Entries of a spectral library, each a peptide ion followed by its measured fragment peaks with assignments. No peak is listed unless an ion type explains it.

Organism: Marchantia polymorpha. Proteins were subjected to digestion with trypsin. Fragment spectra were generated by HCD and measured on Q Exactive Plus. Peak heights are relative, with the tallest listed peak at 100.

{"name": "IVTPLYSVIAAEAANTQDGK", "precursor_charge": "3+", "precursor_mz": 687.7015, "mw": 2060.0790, "mz_array": [102.055, 129.102, 136.075, 143.081, 173.091, 185.164, 201.086, 201.122, 204.133, 211.143, 213.159, 272.123, 314.206, 319.159, 374.206, 548.264, 560.306, 662.305, 733.343, 756.429, 774.432, 804.378, 855.495, 873.508, 933.423, 1004.458, 1075.494, 1188.580], "intensity_array": [20, 16, 18, 18, 13, 100, 23, 20, 28, 20, 88, 17, 27, 22, 17, 27, 12, 42, 68, 34, 21, 61, 24, 23, 43, 44, 42, 17], "annotation": ["E immonium", "y1-H2O", "Y immonium", "int. AA", "int. AE-CO", "a2", "int. AE", "int. VT", "y2", "int. PL", "b2", "int. AAE", "b3", "y3", "int. PLY", "y5", "int. PLYSV", "y6", "y7", "b7-H2O", "b7", "y8", "b8-H2O", "b8", "y9", "y10", "y11", "y12"]}
Confidence: 99%

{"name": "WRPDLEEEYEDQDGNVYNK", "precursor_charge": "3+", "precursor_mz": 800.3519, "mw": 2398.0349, "mz_array": [102.055, 129.102, 130.085, 136.075, 147.112, 259.090, 261.154, 265.117, 293.111, 326.160, 343.188, 424.218, 528.240, 555.263, 668.346, 694.349, 797.384, 809.377, 920.403, 926.438, 937.424, 1052.455, 1055.478, 1181.491, 1218.548], "intensity_array": [35, 35, 12, 100, 30, 11, 35, 10, 12, 18, 14, 45, 24, 19, 17, 29, 28, 33, 18, 27, 12, 28, 69, 21, 26], "annotation": ["E immonium", "y1-H2O", "y1-NH3", "Y immonium", "y1", "int. EE", "y2", "int. EY-CO", "int. EY", "b2-NH3", "b2", "y3", "b8 2+", "b4", "b5", "y6", "b6", "y7", "y8-NH3", "b7", "y8", "y9", "b8", "y10", "b9"]}
Confidence: 99%